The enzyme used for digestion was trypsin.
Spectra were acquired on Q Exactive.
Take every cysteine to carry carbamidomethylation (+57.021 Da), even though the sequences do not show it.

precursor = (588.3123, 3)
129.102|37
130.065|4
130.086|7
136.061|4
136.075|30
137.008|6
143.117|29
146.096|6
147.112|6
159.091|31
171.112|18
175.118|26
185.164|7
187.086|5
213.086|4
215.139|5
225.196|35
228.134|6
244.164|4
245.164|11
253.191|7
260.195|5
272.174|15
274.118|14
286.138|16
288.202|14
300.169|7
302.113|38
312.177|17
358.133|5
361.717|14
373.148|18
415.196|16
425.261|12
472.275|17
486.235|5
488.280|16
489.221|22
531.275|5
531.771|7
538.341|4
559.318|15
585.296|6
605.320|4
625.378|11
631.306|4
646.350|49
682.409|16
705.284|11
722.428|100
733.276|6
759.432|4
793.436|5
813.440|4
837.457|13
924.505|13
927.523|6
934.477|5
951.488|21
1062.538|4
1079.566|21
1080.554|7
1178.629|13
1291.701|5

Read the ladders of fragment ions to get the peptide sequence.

From precursor m/z 588.3123 and charge 3+, the neutral mass comes to 1761.915 Da.

y series, C-terminal end first, starting from the mass of water plus a proton (19.018):
y1 175.118: +156.100 = R
y2 312.177: +137.059 = H
y3 425.261: +113.084 = L/I
y4 538.341: +113.080 = L/I
y5 625.378: +87.037 = S
y6 722.428: +97.050 = P
y7 837.457: +115.029 = D
y8 951.488: +114.031 = N
y9 1079.566: +128.078 = Q
y10 1178.629: +99.063 = V
y11 1291.701: +113.072 = L/I
What remains between the final y ion and the whole peptide (MH+)? 471.22 = residues not identified by this step

The b series is read from the N-terminus and starts from a proton (1.007):
b2 171.112: +170.105 = possibly A + V, or G + L/I
b3 286.138: +115.026 = D
b5 585.296: +299.158 = possibly L/I + W

From b 286.138, y 1291.701 and the neutral mass: 186.09 = W

Combined: [170.105 Da]DWLVQNDPSLLHR. These steps give only the mass of each gap. Mass does not tell L from I, so L stands for either.

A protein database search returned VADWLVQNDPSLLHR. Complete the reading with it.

The gap of 170.105 is VA, calculated 170.106.
Peptide mass: 1761.916 Da (calculated).

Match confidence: 0.99
Annotated peaks:
y_6 722.428
y_11²⁺ 646.350
internal DW 302.113
immonium W 159.091
a_2 143.117
y_1 175.118
y_9 1079.566
y_8 951.488
internal ADW 373.148
b_2 171.112
y_2 312.177
internal DWL 415.196
b_3 286.138
internal WL-CO 272.174
internal DW-CO 274.118
y_6²⁺ 361.717
y_10 1178.629
y_7 837.457
y_3 425.261
y_5 625.378
y_9-NH3²⁺ 531.771
internal WL 300.169
internal VQ 228.134
b_5 585.296
y_8-NH3 934.477
y_9-H2O²⁺ 531.275
internal ADWL 486.235
y_11 1291.701
internal QND 358.133
internal DP 213.086
y_4 538.341
y_9-NH3 1062.538